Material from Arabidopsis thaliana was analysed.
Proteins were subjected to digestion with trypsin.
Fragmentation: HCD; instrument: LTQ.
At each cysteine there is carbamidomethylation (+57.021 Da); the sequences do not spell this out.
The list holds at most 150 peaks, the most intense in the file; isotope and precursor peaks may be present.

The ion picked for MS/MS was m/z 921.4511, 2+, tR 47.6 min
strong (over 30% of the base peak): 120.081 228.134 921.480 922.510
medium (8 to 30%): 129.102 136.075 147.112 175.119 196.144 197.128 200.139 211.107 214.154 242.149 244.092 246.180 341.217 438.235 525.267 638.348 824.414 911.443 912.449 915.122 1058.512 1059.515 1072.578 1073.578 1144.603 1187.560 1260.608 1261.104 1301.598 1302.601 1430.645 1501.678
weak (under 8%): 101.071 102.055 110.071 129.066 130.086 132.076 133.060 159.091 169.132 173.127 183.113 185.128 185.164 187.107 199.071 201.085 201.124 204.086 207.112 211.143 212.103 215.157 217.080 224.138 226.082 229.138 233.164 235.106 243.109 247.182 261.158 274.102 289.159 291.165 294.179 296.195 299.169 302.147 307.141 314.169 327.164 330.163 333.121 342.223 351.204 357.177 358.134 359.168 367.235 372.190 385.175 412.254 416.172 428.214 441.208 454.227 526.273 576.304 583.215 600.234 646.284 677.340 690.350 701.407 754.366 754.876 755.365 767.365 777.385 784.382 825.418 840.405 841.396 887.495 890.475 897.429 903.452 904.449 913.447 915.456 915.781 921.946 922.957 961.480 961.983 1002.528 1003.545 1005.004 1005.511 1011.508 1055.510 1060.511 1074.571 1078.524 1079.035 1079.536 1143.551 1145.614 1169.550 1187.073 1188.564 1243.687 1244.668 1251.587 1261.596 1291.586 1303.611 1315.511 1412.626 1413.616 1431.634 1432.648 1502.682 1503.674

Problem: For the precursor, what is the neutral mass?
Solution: 1840.888 Da, found by subtracting 1.00728 from the m/z and multiplying the difference by 2.

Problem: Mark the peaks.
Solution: y1 +K at 147.112, y2 +F at 294.179, y3 +G at 351.204, y4 +S at 438.235, y5 +S at 525.267, y6 +I at 638.348, y8 +GE at 824.414, y9 +S at 911.443, y10 +F at 1058.512, y11 +E at 1187.560, y12 +N at 1301.598, y13 +E at 1430.645, y14 +A at 1501.678, b2 +LN at 228.134, b3 +L at 341.217, b4 +A at 412.254, b7 +ENE at 784.382, y1-18 at 129.102, y1-17 at 130.086, y11-18 at 1169.550, y13-18 at 1412.626, y13-17 at 1413.616, b2-17 at 211.107, a2 at 200.139, internal IS-28 at 173.127, internal IS-18 at 183.113, internal LA at 185.128, internal AE at 201.085, internal IS at 201.124, internal FS-28 at 207.112, internal EN-18 at 226.082, internal FS at 235.106, internal EN at 244.092, internal SGE at 274.102, internal NLA at 299.169, internal LAE at 314.169, internal EIS at 330.163, internal NLAE at 428.214, imm(E) at 102.055, imm(F) at 120.081, b2 13C at 229.138, b3 13C at 342.223, y5 13C at 526.273, y8 13C at 825.418, y9 13C at 912.449, y9 13C2 at 913.447, y10 13C at 1059.515, y10 13C2 at 1060.511, y11 13C at 1188.564, y12 13C at 1302.601, y12 13C2 at 1303.611, y14 13C at 1502.682, y14 13C2 at 1503.674

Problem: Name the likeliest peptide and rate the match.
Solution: LNLAENEFSGEISSGFK [very strong]

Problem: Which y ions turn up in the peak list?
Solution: y1, y2, y3, y4, y5, y6, y8, y9, y10, y11, y12, y13 and y14.

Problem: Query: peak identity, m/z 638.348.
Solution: mz=638.348; ion=y6; description=the last 6 residues (ISSGFK), charge 1+